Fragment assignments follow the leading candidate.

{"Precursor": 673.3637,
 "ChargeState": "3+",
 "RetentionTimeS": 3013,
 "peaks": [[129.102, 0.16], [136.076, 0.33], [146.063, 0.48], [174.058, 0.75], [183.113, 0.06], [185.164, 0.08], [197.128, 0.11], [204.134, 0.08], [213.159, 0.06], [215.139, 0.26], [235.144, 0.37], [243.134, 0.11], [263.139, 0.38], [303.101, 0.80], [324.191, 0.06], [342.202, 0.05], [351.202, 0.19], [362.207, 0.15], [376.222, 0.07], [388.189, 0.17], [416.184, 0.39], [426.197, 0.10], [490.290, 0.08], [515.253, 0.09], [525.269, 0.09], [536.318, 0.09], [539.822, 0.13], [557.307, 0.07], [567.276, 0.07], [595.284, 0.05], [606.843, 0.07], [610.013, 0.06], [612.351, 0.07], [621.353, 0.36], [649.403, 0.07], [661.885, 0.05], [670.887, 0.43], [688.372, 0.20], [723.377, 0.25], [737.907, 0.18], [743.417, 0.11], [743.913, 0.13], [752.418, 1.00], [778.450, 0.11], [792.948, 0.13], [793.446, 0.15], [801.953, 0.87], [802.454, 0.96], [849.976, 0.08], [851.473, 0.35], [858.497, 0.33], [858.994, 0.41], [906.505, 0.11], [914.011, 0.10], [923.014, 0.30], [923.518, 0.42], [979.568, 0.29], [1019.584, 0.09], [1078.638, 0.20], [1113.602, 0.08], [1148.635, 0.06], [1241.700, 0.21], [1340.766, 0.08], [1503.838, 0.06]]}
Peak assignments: y2 at 204.134 | y3 at 351.202 | y5 at 567.276 | y6 at 723.377 | y7 at 851.473 | y8 at 979.568 | y8++ at 490.290 | y9 at 1078.638 | y9++ at 539.822 | y10 at 1241.700 | y10++ at 621.353 | y11 at 1340.766 | y11++ at 670.887 | y12 at 1503.838 | y12++ at 752.418 | y13++ at 801.953 | y14++ at 858.497 | y15++ at 923.014 | b1 at 174.058 | b2 at 303.101 | b3 at 416.184 | b4 at 515.253 | y1-H2O at 129.102 | y10-H2O++ at 612.351 | y11-H2O++ at 661.885 | y12-H2O++ at 743.417 | y12-NH3++ at 743.913 | y13-H2O++ at 792.948 | y13-NH3++ at 793.446 | y14-NH3++ at 849.976 | y15-H2O++ at 914.011 | a1 at 146.063 | a3 at 388.189 | int IV-CO at 185.164 | int IV at 213.159 | int EI-CO at 215.139 | int VY-CO at 235.144 | int EI at 243.134 | int VY at 263.139 | int EIV-H2O at 324.191 | int EIV at 342.202 | int VYV at 362.207 | int IVY at 376.222 | int VYVY at 525.269 | Imm-Y at 136.076 | y13++ isotope at 802.454 | y14++ isotope at 858.994 | y15++ isotope at 923.518
Assignment: (ac)-MEIVYVYVKKRSEFGK - almost certain
Calculated mass: 2017.0707 Da; Protein: Dynein axonemal intermediate chain 2 (DNAI2, Q9GZS0); Protein positions: 1-16; Order not fixed by the main ion series: S12-E13, G15-K16

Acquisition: Sample source (organism): Homo sapiens. Digestion of the proteins employed trypsin. Ion dissociation was performed by HCD.